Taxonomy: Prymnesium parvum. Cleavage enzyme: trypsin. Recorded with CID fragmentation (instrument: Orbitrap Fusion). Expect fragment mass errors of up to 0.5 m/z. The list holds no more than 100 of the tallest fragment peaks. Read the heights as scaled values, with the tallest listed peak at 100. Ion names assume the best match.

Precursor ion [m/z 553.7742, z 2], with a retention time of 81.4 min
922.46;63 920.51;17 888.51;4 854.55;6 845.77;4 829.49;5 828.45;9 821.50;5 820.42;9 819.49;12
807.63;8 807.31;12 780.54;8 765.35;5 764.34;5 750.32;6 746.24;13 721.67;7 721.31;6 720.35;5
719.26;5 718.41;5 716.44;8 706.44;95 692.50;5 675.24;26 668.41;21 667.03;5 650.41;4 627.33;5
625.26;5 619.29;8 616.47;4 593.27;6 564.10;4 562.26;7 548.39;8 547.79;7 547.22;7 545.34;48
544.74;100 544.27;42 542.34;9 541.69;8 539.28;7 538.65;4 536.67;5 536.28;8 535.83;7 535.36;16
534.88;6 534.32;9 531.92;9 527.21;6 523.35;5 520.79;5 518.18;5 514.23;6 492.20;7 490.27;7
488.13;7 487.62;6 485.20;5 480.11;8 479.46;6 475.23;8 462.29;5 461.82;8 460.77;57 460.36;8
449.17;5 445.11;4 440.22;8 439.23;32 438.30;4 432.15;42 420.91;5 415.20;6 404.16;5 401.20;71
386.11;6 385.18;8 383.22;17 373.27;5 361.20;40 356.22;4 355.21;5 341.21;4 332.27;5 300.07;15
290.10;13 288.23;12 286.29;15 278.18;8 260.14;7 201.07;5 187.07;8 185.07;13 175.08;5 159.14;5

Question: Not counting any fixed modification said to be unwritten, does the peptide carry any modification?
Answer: No.

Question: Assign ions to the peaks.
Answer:
m/z 175.08: y1 +R
m/z 290.10: y2 +D
m/z 361.20: y3 +A
m/z 432.15: y4 +A
m/z 807.31: y7 +DFL
m/z 922.46: y8 +D
m/z 185.07: b2 +AI
m/z 300.07: b3 +D
m/z 562.26: b5 +DF
m/z 675.24: b6 +L
m/z 746.24: b7 +A
m/z 527.21: y5-H2O
m/z 544.74: prec-H2O(2+)

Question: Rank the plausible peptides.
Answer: AIDDFLAADR (confidence 99%)

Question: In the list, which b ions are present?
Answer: b2, b3, b5, b6 and b7.

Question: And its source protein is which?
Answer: Nucleolar complex protein 2 homolog (AB1Y20_008965, A0AB34K2U2), residues 644 to 653.